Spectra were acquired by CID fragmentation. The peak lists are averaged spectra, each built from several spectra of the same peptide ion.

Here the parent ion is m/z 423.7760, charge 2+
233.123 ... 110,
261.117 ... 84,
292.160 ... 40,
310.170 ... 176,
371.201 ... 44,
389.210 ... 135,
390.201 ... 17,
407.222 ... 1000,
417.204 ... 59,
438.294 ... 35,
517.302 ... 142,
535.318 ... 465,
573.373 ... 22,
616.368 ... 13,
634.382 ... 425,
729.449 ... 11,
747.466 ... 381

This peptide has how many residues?
Residue count: 7.

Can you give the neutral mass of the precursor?
845.537 Da, obtained as 2 × (m/z − 1.00728).

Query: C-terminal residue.
K, lysine.

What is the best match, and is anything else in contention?
* VLVKPYK (confident)

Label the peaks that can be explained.
internal-PY-CO = 233.123 | internal-PY = 261.117 | y2-H2O = 292.160 | y2 = 310.170 | y3-H2O = 389.210 | y3-NH3 = 390.201 | y3 = 407.222 | internal-LVKP = 438.294 | y4-H2O = 517.302 | y4 = 535.318 | y5 = 634.382 | y6 = 747.466

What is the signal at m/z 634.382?
That's y5 at m/z 634.382, in other words the last 5 residues (VKPYK), charge 1+.

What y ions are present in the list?
y2, y3, y4, y5 and y6.